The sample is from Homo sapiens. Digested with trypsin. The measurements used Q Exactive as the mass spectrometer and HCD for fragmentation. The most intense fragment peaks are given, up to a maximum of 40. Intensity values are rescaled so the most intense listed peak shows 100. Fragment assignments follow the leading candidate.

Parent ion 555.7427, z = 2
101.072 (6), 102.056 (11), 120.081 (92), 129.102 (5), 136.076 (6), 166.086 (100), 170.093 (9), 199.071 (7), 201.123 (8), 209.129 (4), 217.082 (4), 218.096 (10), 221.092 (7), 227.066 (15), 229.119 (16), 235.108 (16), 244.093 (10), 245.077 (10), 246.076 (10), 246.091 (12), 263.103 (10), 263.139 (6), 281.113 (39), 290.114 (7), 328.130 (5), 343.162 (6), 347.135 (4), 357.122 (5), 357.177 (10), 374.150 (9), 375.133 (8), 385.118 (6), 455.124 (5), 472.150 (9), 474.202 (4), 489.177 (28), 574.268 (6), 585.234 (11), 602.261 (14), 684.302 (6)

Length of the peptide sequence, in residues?
It has 9 residues.

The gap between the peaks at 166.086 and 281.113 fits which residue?
The difference is 115.027, which corresponds to aspartate (D), residue mass 115.027.

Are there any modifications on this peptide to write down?
No reportable modification.

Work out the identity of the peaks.
101.07: imm(Q) | 102.06: imm(E) | 120.08: imm(F) | 166.09: y1 | 201.12: DL-CO internal | 217.08: ED-CO internal | 218.10: a2 | 227.07: ED-H2O internal | 229.12: DL internal | 244.09: QD internal | 245.08: ED internal | 246.09: b2 | 263.10: y2-H2O | 281.11: y2 | 357.12: b3-NH3 | 357.18: QDL internal | 374.15: b3 | 375.13: MQD internal | 472.15: b4-NH3 | 489.18: b4 | 574.27: a5 | 585.23: b5-NH3 | 602.26: b5 | 684.30: b6-NH3

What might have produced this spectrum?
NMQDLVEDF (almost certain)

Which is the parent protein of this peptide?
Keratin, type II cytoskeletal 5 (KRT5, P13647), residues 246 to 254.

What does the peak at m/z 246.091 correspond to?
The signal at m/z 246.091 is annotated b2: the first 2 residues (NM), charge 1+.

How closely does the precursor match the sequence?
Error +0.8 ppm vs. calculated m/z 555.7422.